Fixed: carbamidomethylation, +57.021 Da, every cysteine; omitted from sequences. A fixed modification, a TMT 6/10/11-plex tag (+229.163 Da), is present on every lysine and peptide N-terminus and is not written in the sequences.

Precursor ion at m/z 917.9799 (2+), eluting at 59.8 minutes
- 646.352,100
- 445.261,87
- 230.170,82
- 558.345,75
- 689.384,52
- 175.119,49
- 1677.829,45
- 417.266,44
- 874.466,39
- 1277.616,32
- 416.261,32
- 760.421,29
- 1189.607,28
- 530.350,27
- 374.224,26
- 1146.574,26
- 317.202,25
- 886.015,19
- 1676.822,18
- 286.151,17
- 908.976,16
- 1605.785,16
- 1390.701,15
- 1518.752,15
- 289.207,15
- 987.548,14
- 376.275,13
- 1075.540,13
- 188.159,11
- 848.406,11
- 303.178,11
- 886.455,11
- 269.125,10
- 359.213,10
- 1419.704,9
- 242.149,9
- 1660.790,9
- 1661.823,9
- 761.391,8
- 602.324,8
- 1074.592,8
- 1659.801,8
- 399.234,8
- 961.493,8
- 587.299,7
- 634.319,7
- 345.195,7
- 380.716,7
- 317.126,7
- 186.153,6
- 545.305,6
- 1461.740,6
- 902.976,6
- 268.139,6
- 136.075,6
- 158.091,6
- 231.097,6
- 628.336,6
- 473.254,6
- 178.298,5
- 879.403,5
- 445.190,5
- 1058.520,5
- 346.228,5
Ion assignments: 175.119 y_1, 303.178 y_2, 416.261 y_3, 545.305 y_4, 646.352 y_5, 848.406 y_7, 961.493 y_8, 1075.540 y_9, 1146.574 y_10, 1277.616 y_11, 1390.701 y_12, 1461.740 y_13, 1518.752 y_14, 317.202 b_1, 374.224 b_2, 445.261 b_3, 558.345 b_4, 689.384 b_5, 760.421 b_6, 874.466 b_7, 987.548 b_8, 1074.592 b_9, 1189.607 b_10, 1419.704 b_12, 158.091 y_1-NH3, 286.151 y_2-NH3, 399.234 y_3-NH3, 628.336 y_5-H2O, 1058.520 y_9-NH3, 289.207 a_1, 346.228 a_2, 417.266 a_3, 530.350 a_4, 908.976 precursor-H2O++, 231.097 internal TE, 242.149 internal IQ, 317.126 internal MAN, 230.170 whole tag
Rank 1: SGAIMANLSDTEIQR [0.99]
PTMs: only the fixed ones; Elemental formula: C73[13C]4H132N21[15N]O27S; Precursor error: -0.3 ppm; Share of listed intensity explained: 78%; Bonds covered: 14 of 14; Precursor neutral mass: 1833.945 Da; Order not fixed by the main ion series: none

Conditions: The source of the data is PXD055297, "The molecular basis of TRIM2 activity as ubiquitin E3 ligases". The study covers Homo sapiens and Mus musculus. Experimental condition: method: TMT isobaric labelling, high pH reversed-phase fractionation, nanoLC-MS/MS DDA; fraction: fraction 10. The enzyme used for digestion was trypsin. Peptide fragmentation: HCD.